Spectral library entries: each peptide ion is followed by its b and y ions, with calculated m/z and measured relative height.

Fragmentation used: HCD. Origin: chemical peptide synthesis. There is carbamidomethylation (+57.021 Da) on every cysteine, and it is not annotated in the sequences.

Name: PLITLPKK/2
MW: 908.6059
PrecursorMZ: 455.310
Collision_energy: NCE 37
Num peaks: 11
147.113 14 y1
211.144 55 b2
275.208 11 y2
324.228 7 b3
372.261 100 y3
425.276 7 b4
485.345 11 y4
538.360 1 b5
586.392 14 y5
699.476 21 y6
812.560 12 y7

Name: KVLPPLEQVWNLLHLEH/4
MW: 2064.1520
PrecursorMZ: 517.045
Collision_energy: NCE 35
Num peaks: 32
156.077 55 y1
219.657 5 b4 2+
228.171 2 b2
268.135 5 y4 2+
268.184 15 b5 2+
285.119 15 y2
324.677 2 y5 2+
341.255 70 b3
381.219 4 y6 2+
387.545 1 y9 3+
389.247 2 b7 2+
398.203 17 y3
438.240 15 y7 2+
438.307 100 b4
453.276 2 b8 2+
502.811 1 b9 2+
531.280 33 y8 2+
535.262 35 y4
535.360 17 b5
543.291 2 y13 3+
575.642 6 y14 3+
580.814 13 y9 2+
644.844 3 y10 2+
648.346 18 y5
648.444 27 b6
709.365 3 y11 2+
761.430 11 y6
777.487 10 b7
875.473 16 y7
905.545 7 b8
1061.553 12 y8
1160.621 3 y9

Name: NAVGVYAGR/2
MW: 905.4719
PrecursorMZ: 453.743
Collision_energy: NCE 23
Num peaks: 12
186.087 28 b2
232.140 1 y2
285.156 33 b3
303.178 3 y3
342.177 5 b4
361.203 6 y7 2+
441.246 3 b5
466.241 18 y4
565.309 7 y5
622.331 100 y6
721.399 47 y7
792.436 1 y8

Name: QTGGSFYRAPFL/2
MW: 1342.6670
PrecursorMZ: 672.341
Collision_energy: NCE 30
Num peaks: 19
132.102 17 y1
230.114 28 b2
279.170 11 y2
287.135 3 b3
344.156 4 b4
376.223 34 y3
431.188 3 b5
447.260 13 y4
484.733 3 b9 2+
603.361 31 y5
606.793 15 b11 2+
766.425 59 y6
897.421 5 b8
913.493 39 y7
968.458 8 b9
1000.525 21 y8
1057.547 16 y9
1114.568 100 y10
1215.616 19 y11

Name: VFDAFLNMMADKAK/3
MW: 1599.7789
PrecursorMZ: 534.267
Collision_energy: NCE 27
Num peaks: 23
147.113 4 y1
218.150 3 y2
247.144 16 b2
346.245 5 y3
362.171 6 b3
397.699 2 y7 2+
433.208 2 b4
454.720 3 y8 2+
461.272 3 y4
511.262 8 y9 2+
532.309 14 y5
580.277 2 b5
584.796 17 y10 2+
620.315 20 y11 2+
663.349 15 y6
677.828 100 y12 2+
693.361 2 b6
751.363 62 y13 2+
794.390 10 y7
807.404 3 b7
908.433 21 y8
1021.517 11 y9
1168.585 2 y10